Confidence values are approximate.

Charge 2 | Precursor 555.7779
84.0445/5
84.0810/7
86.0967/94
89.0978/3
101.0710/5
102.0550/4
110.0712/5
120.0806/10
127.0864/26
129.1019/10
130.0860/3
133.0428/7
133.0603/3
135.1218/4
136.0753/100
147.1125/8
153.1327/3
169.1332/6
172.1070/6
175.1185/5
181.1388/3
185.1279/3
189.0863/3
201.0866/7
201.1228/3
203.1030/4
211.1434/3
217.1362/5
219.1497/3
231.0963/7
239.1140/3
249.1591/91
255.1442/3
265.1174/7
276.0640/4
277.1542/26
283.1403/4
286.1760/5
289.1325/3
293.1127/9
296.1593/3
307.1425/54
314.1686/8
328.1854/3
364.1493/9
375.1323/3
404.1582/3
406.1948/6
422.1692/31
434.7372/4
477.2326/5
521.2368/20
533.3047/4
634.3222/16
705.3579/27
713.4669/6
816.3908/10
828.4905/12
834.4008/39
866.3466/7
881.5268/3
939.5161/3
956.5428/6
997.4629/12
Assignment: LYEALVDC(cam)K, 0.99
Molecular formula: C49H79N11O16S
Share of listed intensity explained: 79%
Protein match: Eukaryotic translation initiation factor 3 subunit M (EIF3M, Q7L2H7)
Species: Homo sapiens
Order not shown by the fragments: none
Assignments:
84.0445/5 [immonium E-H2O]
84.0810/7 [immonium K-NH3]
86.0967/94 [immonium L/I]
89.0978/3 [n/a]
101.0710/5 [n/a]
102.0550/4 [immonium E]
110.0712/5 [n/a]
120.0806/10 [n/a]
127.0864/26 [n/a]
129.1019/10 [y_1-H2O]
130.0860/3 [y_1-NH3]
133.0428/7 [immonium C(cam)]
133.0603/3 [n/a]
135.1218/4 [n/a]
136.0753/100 [immonium Y]
147.1125/8 [y_1]
153.1327/3 [n/a]
169.1332/6 [n/a]
172.1070/6 [n/a]
175.1185/5 [n/a]
181.1388/3 [n/a]
185.1279/3 [int(AL)]
189.0863/3 [n/a]
201.0866/7 [int(EA)]
201.1228/3 [n/a]
203.1030/4 [n/a]
211.1434/3 [n/a]
217.1362/5 [n/a]
219.1497/3 [n/a]
231.0963/7 [n/a]
239.1140/3 [n/a]
249.1591/91 [a_2]
255.1442/3 [n/a]
265.1174/7 [int(YE-CO)]
276.0640/4 [int(DC(cam))]
277.1542/26 [b_2]
283.1403/4 [n/a]
286.1760/5 [n/a]
289.1325/3 [y_2-H2O]
293.1127/9 [int(YE)]
296.1593/3 [int(EAL-H2O)]
307.1425/54 [y_2]
314.1686/8 [int(EAL)]
328.1854/3 [int(LVD)]
364.1493/9 [int(YEA)]
375.1323/3 [int(VDC(cam))]
404.1582/3 [y_3-H2O]
406.1948/6 [b_3]
422.1692/31 [y_3]
434.7372/4 [n/a]
477.2326/5 [b_4]
521.2368/20 [y_4]
533.3047/4 [n/a]
634.3222/16 [y_5]
705.3579/27 [y_6]
713.4669/6 [n/a]
816.3908/10 [y_7-H2O]
828.4905/12 [n/a]
834.4008/39 [y_7]
866.3466/7 [n/a]
881.5268/3 [n/a]
939.5161/3 [n/a]
956.5428/6 [n/a]
997.4629/12 [y_8]

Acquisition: Sample from Homo sapiens. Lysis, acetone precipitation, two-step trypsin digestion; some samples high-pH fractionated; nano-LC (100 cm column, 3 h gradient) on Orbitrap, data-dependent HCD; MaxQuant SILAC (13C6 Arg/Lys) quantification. The sample: strain: HCA2-hTert; material: primary fibroblasts; genotype: ATG7 knockout; treatment: heavy SILAC labeling (13C6 Arg, 13C6 Lys); time: 2 days of labeling; medium: SILAC MEM with 15% dialyzed FBS; setting: confluent quiescent culture. Spectra were acquired by HCD fragmentation.